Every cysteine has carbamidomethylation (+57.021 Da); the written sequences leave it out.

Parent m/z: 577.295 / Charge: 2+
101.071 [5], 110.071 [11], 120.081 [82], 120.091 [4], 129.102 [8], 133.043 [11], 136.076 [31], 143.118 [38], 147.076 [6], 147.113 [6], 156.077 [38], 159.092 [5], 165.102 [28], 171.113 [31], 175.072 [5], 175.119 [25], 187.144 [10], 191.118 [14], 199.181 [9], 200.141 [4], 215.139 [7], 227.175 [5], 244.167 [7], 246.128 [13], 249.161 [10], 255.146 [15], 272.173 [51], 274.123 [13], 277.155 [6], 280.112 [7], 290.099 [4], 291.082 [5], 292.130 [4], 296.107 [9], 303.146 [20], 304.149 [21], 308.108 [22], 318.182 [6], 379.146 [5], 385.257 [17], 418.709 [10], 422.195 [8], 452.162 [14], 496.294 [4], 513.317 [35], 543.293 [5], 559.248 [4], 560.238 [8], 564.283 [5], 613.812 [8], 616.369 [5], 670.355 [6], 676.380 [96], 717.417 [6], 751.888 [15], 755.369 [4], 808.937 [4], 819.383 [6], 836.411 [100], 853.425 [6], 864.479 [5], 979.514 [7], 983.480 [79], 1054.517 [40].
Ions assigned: y1 +R at 175.119 | y2 +P at 272.173 | y3 +I at 385.257 | y4 +Q at 513.317 | y5 +Y at 676.380 | y6 +C at 836.411 | y6++ at 418.709 | y7 +F at 983.480 | y8 +A at 1054.517 | b2 +VA at 171.113 | b3 +F at 318.182 | y2-NH3 at 255.146 | y4-NH3 at 496.294 | y6-NH3 at 819.383 | a2 at 143.118 | internal FC-CO at 280.112 | internal YQ at 292.130 | internal FC at 308.108 | internal AFC at 379.146 | internal CYQ at 452.162 | Q immonium at 101.071 | F immonium at 120.081 | C(cam) immonium at 133.043 | Y immonium at 136.076
Top candidate: VAFCYQIPR
Posterior probability: 0.99
Lower-ranked matches: none in contention
Mods: only the fixed ones
Intensity explained: 67%
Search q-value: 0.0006
Protein match: Hepatocyte growth factor-like protein (MST1, A0A6J2C5Y5)
Protein positions: 435-443
Organism: Zalophus californianus
Precursor neutral mass: 1152.575 Da
Residues whose order the peaks leave open: none
Another precursor seems to contribute: SSDFTLNELK (2+), giving y1 at 147.113 | b2 at 175.072 | b3 at 290.099 | y5 at 616.369 | y6 at 717.417 | y8 at 979.514

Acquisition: Species: Zalophus californianus. Plasma diluted, reduced (DTT), alkylated (chloroacetamide), LysC/trypsin digested, C18 spin-column cleanup; nanoLC C18 65 min gradient on Orbitrap Fusion Lumos, positive mode, data-dependent HCD, high-resolution MS1 and MS2, label-free MS1 quantification. Recorded for this sample: material: plasma, undepleted. Proteins were cut into peptides with trypsin. The data come from Orbitrap Fusion Lumos.